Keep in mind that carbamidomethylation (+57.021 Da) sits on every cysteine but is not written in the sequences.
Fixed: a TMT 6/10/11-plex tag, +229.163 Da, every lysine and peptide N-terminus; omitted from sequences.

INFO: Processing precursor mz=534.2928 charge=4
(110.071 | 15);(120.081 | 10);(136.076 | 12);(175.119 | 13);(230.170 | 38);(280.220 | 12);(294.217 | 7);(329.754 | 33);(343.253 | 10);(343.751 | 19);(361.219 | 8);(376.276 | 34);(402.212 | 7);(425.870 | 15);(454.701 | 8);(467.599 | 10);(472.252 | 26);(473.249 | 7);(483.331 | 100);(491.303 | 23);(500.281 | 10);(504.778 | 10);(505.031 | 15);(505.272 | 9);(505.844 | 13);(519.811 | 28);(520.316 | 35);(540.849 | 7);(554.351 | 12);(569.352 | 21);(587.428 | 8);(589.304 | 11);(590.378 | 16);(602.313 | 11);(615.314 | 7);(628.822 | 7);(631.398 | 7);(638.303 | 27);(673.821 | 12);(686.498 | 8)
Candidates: {"IHGQNVPFDAVVVDK with a potassium ion in place of a proton (+37.956 Da) (unlocalised)": "strong"}
Species: Homo sapiens | Measured neutral mass: 2133.142 Da
What each peak is: 110.071 is imm(H) | 120.081 is imm(F) | 230.170 is tag ion | 343.253 is b1 | 376.276 is y1 | 491.303 is y2 | 590.378 is y3 | 628.822 is y9++ | 638.303 is b9++ | 673.821 is b10++

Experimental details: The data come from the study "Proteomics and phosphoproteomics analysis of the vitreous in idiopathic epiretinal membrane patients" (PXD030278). Sample from Homo sapiens. Experimental condition: material: vitreous humor. Protease for the digest: trypsin. The fragmentation method was HCD, and the measurements were made on Orbitrap Exploris 480.